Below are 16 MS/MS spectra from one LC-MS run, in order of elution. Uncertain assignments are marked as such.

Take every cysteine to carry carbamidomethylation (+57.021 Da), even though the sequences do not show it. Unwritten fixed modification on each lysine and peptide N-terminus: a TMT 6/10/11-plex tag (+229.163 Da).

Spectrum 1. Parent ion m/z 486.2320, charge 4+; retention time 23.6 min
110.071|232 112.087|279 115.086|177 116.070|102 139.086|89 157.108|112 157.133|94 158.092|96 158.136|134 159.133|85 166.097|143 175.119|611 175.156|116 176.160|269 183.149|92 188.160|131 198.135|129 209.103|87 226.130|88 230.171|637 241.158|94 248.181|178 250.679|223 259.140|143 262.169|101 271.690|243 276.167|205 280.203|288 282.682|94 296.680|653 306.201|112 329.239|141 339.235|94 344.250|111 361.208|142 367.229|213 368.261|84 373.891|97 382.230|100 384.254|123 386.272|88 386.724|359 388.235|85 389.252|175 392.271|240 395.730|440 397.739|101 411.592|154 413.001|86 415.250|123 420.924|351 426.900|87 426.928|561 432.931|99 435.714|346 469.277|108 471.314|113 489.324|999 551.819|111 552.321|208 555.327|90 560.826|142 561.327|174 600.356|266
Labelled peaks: no assignments
Proposed peptide: none found
Neutral mass: 1940.899 Da

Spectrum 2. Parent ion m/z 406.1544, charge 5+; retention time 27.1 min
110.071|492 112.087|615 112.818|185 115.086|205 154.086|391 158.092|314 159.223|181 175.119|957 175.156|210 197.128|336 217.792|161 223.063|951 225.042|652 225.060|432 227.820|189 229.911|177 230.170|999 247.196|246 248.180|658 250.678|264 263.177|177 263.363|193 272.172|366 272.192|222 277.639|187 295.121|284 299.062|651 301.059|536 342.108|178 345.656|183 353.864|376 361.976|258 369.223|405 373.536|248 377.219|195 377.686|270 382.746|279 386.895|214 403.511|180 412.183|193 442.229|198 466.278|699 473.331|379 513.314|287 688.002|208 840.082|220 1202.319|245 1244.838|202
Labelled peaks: no assignments
Proposed peptide: not identified
Neutral mass: 2025.736 Da

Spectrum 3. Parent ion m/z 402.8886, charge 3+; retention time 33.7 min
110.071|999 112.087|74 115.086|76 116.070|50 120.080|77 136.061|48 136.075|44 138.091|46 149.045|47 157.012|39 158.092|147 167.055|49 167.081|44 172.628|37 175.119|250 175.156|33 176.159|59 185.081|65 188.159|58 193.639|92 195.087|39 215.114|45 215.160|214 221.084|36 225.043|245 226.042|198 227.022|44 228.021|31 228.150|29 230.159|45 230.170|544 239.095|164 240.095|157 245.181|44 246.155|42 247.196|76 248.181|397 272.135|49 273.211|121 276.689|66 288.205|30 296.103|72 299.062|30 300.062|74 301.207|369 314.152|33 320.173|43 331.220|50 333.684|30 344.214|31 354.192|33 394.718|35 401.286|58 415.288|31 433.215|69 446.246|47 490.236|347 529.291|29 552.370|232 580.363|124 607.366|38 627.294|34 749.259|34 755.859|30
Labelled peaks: no assignments
Proposed peptide: no peptide assigned
Neutral mass: 1205.644 Da

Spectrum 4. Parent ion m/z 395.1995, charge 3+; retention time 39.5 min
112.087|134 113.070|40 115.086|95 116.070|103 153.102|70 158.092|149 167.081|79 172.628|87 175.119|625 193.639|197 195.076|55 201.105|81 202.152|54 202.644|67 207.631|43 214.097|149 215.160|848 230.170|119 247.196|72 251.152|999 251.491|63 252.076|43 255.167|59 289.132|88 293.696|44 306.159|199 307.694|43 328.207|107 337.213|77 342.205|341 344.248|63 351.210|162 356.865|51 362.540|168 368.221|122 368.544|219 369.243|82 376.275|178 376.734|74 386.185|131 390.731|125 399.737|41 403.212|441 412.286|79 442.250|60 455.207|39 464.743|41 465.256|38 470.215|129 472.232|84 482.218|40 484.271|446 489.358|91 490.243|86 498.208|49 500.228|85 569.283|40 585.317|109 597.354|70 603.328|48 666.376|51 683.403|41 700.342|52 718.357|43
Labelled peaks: 112.09 -> imm. R-NH3 | 158.09 -> y1-NH3 | 175.12 -> y1 | 193.64 -> b1²⁺ | 230.17 -> intact tag | 251.15 -> b2²⁺ | 289.13 -> y2-NH3 | 306.16 -> y2 | 307.69 -> b3²⁺ | 342.21 -> b4-H3PO4²⁺ | 362.54 -> parent-H3PO4³⁺ | 386.19 -> y3-NH3 | 390.73 -> b5-H3PO4²⁺ | 403.21 -> y3 | 472.23 -> y4-H3PO4 | 484.27 -> b2-NH3 | 585.32 -> y5-H3PO4 | 597.35 -> b3-NH3 | 683.40 -> b4-H3PO4 | 700.34 -> y6-H3PO4
Proposed peptide: RDLS(ph)PMR
Conf.: 0.95
Also possible: none
Intensity explained: 52% | Neutral mass: 1182.577 Da

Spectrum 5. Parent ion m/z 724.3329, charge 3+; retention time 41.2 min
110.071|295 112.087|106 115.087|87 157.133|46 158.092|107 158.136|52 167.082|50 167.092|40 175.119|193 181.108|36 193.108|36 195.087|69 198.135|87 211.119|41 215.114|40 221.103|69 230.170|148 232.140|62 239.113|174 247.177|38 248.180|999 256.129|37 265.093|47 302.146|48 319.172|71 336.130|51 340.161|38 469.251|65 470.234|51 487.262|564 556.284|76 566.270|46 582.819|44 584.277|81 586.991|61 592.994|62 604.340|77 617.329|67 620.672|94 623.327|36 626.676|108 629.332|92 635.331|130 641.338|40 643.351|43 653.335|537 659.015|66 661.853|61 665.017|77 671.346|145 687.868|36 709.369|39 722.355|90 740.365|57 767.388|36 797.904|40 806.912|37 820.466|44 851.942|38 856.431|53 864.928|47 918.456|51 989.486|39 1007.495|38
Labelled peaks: no assignments
Proposed peptide: unidentified
Neutral mass: 2169.977 Da

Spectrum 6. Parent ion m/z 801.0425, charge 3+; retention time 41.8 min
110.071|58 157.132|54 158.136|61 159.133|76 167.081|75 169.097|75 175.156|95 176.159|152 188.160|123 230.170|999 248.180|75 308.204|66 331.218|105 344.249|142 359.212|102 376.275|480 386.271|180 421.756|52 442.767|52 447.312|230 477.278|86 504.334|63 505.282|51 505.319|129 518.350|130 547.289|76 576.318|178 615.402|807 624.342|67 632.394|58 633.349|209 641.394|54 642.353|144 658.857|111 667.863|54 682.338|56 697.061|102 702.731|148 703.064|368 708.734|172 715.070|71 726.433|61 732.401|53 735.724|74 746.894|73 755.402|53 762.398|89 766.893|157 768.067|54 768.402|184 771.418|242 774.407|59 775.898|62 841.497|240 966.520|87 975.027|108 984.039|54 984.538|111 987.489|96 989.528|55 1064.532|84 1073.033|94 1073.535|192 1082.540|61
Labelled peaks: no assignments
Proposed peptide: none found
Neutral mass: 2400.106 Da

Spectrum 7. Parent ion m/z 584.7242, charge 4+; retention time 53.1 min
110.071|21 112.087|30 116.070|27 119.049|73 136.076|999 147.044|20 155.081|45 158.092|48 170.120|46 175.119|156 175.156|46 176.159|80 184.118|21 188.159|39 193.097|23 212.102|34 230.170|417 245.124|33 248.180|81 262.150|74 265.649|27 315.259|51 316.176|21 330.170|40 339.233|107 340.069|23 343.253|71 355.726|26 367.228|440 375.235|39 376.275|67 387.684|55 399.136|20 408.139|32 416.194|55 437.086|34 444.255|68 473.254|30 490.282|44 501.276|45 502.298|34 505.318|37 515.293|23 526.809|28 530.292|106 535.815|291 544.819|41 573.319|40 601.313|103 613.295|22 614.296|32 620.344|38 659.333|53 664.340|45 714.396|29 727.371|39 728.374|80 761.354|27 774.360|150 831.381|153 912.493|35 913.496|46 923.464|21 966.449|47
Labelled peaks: no assignments
Proposed peptide: no reliable match
Neutral mass: 2334.868 Da

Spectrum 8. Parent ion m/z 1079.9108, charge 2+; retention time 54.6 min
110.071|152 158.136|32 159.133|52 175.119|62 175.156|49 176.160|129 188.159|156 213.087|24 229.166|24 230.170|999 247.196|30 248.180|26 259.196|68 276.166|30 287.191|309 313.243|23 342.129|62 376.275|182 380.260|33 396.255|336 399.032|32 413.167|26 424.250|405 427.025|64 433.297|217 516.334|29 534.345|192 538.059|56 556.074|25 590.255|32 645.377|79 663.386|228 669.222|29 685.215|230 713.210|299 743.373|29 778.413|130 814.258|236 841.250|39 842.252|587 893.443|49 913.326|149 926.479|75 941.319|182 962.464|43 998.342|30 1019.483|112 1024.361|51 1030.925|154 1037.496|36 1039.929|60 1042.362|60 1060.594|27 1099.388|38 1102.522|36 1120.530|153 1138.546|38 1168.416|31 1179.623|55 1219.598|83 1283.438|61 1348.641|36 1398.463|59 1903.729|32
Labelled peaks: no assignments
Proposed peptide: not identified
Neutral mass: 2157.807 Da

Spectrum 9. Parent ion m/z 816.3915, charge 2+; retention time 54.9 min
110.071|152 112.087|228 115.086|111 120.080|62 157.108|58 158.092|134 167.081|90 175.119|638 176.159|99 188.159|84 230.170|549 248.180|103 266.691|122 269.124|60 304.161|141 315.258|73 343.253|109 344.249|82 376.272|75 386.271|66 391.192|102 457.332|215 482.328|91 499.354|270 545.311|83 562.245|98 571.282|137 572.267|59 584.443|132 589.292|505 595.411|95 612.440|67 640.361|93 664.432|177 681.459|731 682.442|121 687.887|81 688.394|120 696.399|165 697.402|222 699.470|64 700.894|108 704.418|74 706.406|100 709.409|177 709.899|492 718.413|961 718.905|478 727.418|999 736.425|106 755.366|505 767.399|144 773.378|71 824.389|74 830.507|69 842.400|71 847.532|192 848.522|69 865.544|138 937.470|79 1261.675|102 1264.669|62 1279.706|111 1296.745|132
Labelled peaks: no assignments
Proposed peptide: unidentified
Neutral mass: 1630.768 Da

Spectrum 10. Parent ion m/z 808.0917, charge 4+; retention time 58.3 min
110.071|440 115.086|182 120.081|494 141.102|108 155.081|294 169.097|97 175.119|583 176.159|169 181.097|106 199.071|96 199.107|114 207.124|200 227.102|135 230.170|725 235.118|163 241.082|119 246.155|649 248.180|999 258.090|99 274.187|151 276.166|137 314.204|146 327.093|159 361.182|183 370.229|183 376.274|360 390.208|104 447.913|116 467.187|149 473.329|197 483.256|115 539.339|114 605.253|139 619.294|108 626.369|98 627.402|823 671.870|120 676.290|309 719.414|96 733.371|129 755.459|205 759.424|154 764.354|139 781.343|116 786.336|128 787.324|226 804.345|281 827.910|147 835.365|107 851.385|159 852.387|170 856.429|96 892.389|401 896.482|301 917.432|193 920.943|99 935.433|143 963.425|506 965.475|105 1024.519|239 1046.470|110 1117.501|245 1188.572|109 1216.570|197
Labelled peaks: no assignments
Proposed peptide: unassigned
Neutral mass: 3228.338 Da

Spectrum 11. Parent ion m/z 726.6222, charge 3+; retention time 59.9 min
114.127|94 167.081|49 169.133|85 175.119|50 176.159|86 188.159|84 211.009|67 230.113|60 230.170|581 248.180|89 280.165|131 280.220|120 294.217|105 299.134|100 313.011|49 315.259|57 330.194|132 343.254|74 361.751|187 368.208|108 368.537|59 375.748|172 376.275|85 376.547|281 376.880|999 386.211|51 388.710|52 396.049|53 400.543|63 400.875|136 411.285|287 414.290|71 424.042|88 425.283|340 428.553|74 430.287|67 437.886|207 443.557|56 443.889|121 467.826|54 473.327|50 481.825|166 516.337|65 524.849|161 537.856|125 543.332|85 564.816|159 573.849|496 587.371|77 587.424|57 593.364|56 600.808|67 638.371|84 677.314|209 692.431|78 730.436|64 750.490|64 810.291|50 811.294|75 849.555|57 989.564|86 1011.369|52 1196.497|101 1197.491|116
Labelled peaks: no assignments
Proposed peptide: not identified
Neutral mass: 2176.845 Da

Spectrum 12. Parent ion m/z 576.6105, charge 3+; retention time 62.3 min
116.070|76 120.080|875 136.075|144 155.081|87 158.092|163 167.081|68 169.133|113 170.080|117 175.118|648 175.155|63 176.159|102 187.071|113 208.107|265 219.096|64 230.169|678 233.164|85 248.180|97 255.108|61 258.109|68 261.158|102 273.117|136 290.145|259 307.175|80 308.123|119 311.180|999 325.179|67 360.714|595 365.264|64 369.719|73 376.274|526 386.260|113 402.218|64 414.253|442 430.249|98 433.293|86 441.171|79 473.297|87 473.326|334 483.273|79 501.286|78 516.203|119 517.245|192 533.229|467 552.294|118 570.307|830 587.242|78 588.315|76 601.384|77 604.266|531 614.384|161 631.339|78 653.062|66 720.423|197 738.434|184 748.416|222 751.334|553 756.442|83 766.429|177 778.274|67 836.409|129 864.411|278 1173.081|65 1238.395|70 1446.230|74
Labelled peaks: no assignments
Proposed peptide: unknown
Neutral mass: 1726.810 Da

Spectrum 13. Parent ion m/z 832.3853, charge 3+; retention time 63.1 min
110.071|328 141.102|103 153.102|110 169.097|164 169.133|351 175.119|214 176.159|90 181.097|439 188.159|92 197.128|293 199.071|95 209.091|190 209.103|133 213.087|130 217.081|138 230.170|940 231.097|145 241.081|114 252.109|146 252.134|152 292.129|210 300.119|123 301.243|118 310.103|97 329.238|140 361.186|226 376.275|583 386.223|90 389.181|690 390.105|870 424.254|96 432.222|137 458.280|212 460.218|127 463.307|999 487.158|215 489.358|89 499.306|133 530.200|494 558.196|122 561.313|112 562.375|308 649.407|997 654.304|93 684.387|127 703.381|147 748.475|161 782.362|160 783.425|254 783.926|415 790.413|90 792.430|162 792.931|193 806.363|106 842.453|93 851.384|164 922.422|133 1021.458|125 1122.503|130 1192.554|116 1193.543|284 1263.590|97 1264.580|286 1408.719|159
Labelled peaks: no assignments
Proposed peptide: no peptide assigned
Neutral mass: 2494.134 Da

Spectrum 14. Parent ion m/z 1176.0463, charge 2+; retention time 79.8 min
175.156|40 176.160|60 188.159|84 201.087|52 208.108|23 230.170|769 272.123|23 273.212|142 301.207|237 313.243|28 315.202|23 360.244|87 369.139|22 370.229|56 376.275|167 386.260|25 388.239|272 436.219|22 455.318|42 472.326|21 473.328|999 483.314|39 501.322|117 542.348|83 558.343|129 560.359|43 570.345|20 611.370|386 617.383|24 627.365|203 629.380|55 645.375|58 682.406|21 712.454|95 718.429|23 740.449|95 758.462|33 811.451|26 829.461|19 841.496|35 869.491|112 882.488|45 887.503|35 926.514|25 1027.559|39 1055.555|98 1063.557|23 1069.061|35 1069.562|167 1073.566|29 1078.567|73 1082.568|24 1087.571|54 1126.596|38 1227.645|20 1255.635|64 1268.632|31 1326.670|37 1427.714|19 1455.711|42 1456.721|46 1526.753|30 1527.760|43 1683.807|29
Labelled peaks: 201.09 -> internal-EA | 230.17 -> intact tag | 272.12 -> internal-AEA | 273.21 -> a1 | 301.21 -> b1 | 360.24 -> a2 | 370.23 -> b2-H2O | 376.28 -> y1 | 388.24 -> b2 | 455.32 -> y2-H2O | 473.33 -> y2 | 483.31 -> b3-H2O | 501.32 -> b3 | 542.35 -> y3-H2O | 558.34 -> b4 | 560.36 -> y3 | 627.37 -> b5-H3PO4 | 629.38 -> y4-H3PO4 | 740.45 -> b6-H3PO4 | 829.46 -> y6-H3PO4 | 869.49 -> b7-H3PO4 | 926.51 -> b8-H3PO4 | 1055.56 -> b9-H3PO4 | 1126.60 -> b10-H3PO4 | 1255.64 -> b11-H3PO4 | 1326.67 -> b12-H3PO4 | 1455.71 -> b13-H3PO4 | 1456.72 -> b13-H3PO4 M+1 | 1526.75 -> b14-H3PO4 | 1527.76 -> b14-H3PO4 M+1
Proposed peptide: ASLGS(ph)LEGEAEAEAS(ph)SPK
Conf.: 0.65
Also possible: ASLGS(ph)LEGEAEAEASS(ph)PK (prob. 0.30)
The doubt is over which residue is modified.
Neutral mass: 2350.078 Da

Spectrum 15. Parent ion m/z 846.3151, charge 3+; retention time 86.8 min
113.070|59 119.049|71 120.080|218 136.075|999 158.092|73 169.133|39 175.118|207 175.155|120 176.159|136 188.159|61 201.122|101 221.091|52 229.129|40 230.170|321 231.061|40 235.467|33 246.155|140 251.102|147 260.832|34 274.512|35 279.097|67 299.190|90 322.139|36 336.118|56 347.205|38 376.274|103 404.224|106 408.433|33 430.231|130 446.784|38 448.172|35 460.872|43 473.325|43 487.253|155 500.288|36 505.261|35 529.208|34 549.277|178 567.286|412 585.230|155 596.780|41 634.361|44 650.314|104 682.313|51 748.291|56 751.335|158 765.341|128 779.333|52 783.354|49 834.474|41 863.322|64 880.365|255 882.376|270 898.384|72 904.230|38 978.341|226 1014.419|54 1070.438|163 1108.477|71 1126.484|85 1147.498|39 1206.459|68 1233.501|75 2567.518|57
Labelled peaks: 136.08 -> imm. Y | 158.09 -> y1-NH3 | 175.12 -> y1 | 221.09 -> internal-GY | 229.13 -> y2-NH3 | 230.17 -> intact tag | 231.06 -> internal-DD | 246.16 -> y2 | 251.10 -> internal-YD-CO | 279.10 -> internal-YD | 322.14 -> internal-YGT | 336.12 -> internal-GYD | 347.21 -> y3 | 404.22 -> y4 | 430.23 -> b2-H3PO4 | 487.25 -> b3-H3PO4 | 549.28 -> y5-H2O | 567.29 -> y5 | 585.23 -> b3 | 650.31 -> b4-H3PO4 | 682.31 -> y6 | 748.29 -> b4 | 751.34 -> y7-H3PO4 | 765.34 -> b5-H3PO4 | 863.32 -> b5 | 880.37 -> b6-H3PO4 | 882.38 -> y8-H3PO4 | 978.34 -> b6 | 1070.44 -> y10-H3PO4 | 1108.48 -> b8-H3PO4 | 1206.46 -> b8 | 1233.50 -> y11-H3PO4
Proposed peptide: S(ph)MGYDDLDYGMMS(ph)DYGTAR
Conf.: 0.99
Also possible: none
Intensity explained: 72% | Neutral mass: 2535.923 Da

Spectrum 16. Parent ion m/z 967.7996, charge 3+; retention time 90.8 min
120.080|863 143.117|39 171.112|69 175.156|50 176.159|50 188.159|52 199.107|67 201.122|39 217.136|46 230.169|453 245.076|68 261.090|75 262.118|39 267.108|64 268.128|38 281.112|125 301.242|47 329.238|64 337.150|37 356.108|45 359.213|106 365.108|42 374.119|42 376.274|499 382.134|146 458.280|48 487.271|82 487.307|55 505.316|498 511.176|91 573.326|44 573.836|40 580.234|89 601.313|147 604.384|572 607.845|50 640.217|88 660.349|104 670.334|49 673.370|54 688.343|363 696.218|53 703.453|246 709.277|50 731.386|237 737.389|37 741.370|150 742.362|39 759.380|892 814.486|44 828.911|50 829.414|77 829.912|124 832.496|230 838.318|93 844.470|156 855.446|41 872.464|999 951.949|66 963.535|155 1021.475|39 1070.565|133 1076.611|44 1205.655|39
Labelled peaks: 171.11 -> internal-PT-CO | 199.11 -> internal-PT | 230.17 -> intact tag | 245.08 -> internal-DE | 261.09 -> internal-ME | 356.11 -> internal-DEE-H2O | 359.21 -> b1 | 374.12 -> internal-DEE | 376.27 -> y1 | 487.27 -> b2 | 487.31 -> y2-H2O | 505.32 -> y2 | 601.31 -> b3 | 604.38 -> y3 | 660.35 -> a4 | 670.33 -> b4-H2O | 688.34 -> b4 | 696.22 -> internal-PTSS(ph)QD | 703.45 -> y4 | 731.39 -> a5 | 741.37 -> b5-H2O | 759.38 -> b5 | 814.49 -> y5-H2O | 832.50 -> y5 | 844.47 -> a6 | 872.46 -> b6 | 963.54 -> y6 | 1070.57 -> b8 | 1076.61 -> y7 | 1205.66 -> y8
Proposed peptide: EQNSALPTSS(ph)QDEELMEVVEK
Conf.: 0.50
Also possible: EQNSALPTS(ph)SQDEELMEVVEK (prob. 0.45)
The doubt is over which residue is modified.
Neutral mass: 2900.377 Da

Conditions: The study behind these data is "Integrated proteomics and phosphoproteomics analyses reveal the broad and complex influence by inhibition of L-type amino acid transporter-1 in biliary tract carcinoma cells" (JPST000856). The origin of the sample is Homo sapiens. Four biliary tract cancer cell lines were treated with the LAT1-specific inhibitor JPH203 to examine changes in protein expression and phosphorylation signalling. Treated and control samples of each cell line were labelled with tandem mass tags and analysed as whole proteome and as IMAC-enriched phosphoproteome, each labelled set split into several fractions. Recorded for this sample: strain: KKU-213; material: biliary tract cancer cells; extract: IMAC phosphopeptide enrichment. Peptides were generated by digestion with trypsin. MS instrument: Q Exactive.